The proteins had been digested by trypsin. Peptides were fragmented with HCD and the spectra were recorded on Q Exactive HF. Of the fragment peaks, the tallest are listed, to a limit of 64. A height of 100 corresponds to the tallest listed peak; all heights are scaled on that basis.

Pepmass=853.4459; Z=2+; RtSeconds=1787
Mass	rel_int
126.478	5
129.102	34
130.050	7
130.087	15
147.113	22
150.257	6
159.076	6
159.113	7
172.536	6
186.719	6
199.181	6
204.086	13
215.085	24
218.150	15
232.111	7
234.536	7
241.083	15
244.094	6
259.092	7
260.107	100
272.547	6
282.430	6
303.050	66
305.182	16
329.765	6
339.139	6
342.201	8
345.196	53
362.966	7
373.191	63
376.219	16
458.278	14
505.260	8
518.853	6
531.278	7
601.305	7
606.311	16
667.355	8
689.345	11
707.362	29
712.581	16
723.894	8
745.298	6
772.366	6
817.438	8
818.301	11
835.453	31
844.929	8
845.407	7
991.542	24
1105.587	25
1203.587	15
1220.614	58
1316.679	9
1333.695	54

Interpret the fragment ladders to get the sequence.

The precursor, m/z 853.4459 with charge state 2+, has neutral mass 1704.877 Da.

y series (read from the C-terminus; start 19.018, water plus a proton):
y1 147.113: +128.095 = K
y2 218.150: +71.037 = A
y3 305.182: +87.032 = S
y4 376.219: +71.037 = A
y5 505.260: +129.041 = E
y6 606.311: +101.051 = T
y7 707.362: +101.051 = T
y8 835.453: +128.091 = K
y? 991.542: +156.089 = a mass that would fit R, or G + V
y? 1105.587: +114.045 = N
y? 1220.614: +115.027 = D
y? 1333.695: +113.081 = L/I
Last y ion to MH+: 372.19 = a gap that this step does not resolve

Beginning at a proton (1.007), read the b ions from the N-terminus:
b? 260.107: +259.100 = a mass that would fit C + R, or M + Q
b? 373.191: +113.084 = L/I
b? 601.305: +228.114 = a mass that would fit D + L/I, or E + V
b? 772.366: +171.061 = a mass that would fit G + N

The complement of y 991.542 lies 57.02 from b 772.366: G
The complement of y 835.453 lies 99.07 from b 772.366: V

So far the sequence reads (259.100 Da)LLDNGVKTTEASAK, with masses in place of the unread parts. Any L could be I.

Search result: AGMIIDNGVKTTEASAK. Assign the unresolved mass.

The gap of 259.100 is AGM, calculated 259.099.
Total: 1704.872 Da calculated, 1704.877 Da from the precursor.

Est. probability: 99%
Explained peaks: 129.102 -> y1-H2O | 130.087 -> y1-NH3 | 147.113 -> y1 | 159.076 -> AS internal | 218.150 -> y2 | 232.111 -> a3 | 260.107 -> b3 | 305.182 -> y3 | 342.201 -> IID internal | 345.196 -> a4 | 373.191 -> b4 | 376.219 -> y4 | 505.260 -> y5 | 601.305 -> b6 | 606.311 -> y6 | 667.355 -> y13^2 | 689.345 -> y7-H2O | 707.362 -> y7 | 723.894 -> y14^2 | 772.366 -> b8 | 817.438 -> y8-H2O | 835.453 -> y8 | 844.929 -> precursor-NH3^2 | 991.542 -> y10 | 1105.587 -> y11 | 1203.587 -> y12-NH3 | 1220.614 -> y12 | 1316.679 -> y13-NH3 | 1333.695 -> y13